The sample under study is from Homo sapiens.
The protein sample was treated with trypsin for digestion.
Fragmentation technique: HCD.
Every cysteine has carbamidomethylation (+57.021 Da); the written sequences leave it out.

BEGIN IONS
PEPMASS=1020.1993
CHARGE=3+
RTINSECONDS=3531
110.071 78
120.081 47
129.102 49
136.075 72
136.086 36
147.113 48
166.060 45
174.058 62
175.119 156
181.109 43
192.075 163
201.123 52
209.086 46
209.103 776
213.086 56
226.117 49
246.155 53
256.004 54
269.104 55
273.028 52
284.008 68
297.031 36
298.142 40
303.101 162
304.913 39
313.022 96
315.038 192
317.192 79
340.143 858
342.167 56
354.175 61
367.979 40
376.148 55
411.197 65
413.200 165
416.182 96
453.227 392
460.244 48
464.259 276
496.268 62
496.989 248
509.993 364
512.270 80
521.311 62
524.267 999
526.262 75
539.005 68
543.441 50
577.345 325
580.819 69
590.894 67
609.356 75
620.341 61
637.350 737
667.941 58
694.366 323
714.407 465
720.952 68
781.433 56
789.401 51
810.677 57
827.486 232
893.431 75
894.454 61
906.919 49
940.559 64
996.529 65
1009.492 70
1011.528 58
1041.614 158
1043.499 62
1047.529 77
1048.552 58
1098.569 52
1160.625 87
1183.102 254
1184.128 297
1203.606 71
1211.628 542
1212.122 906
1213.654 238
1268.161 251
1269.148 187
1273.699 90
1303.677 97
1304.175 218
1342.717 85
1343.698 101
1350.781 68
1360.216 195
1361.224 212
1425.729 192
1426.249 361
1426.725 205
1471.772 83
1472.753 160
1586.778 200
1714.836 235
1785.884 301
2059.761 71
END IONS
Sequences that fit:
1. AHMLALGPQQLLAQDEEGDTLLHLFAAR (prob. 99%)
Monoisotopic mass: 3057.5706 Da; Mass error: +1.8 ppm; Intensity explained: 67%; Bonds covered: 24 of 27; Protein match: NF-kappa-B inhibitor delta (NFKBID, Q8NI38); Residues: 32-59; Neutral mass: 3057.576 Da
Interpreted peaks: 110.07 (immonium H) | 120.08 (immonium F) | 175.12 (y1) | 181.11 (a2) | 209.10 (b2) | 226.12 (internal PQ) | 246.16 (y2) | 269.10 (internal HM) | 317.19 (y3) | 340.14 (b3) | 354.18 (internal PQQ) | 411.20 (internal GPQQ) | 453.23 (b4) | 460.24 (b9++) | 464.26 (y4) | 496.27 (a5) | 521.31 (y9++) | 524.27 (b5) | 577.35 (y5) | 580.82 (b11++) | 609.36 (a6) | 637.35 (b6) | 694.37 (b7) | 714.41 (y6) | 827.49 (y7) | 893.43 (y16++) | 940.56 (y8) | 1009.49 (b19++) | 1041.61 (y9) | 1047.53 (b10) | 1160.63 (b11) | 1183.10 (y21++) | 1211.63 (y22++) | 1212.12 (y22++ 13C) | 1213.65 (y11) | 1268.16 (y23++) | 1273.70 (b12) | 1303.68 (y24++) | 1304.18 (y24++ 13C) | 1342.72 (y12) | 1360.22 (y25++) | 1425.73 (y26++) | 1471.77 (y13) | 1586.78 (y14) | 1714.84 (y15) | 1785.88 (y16)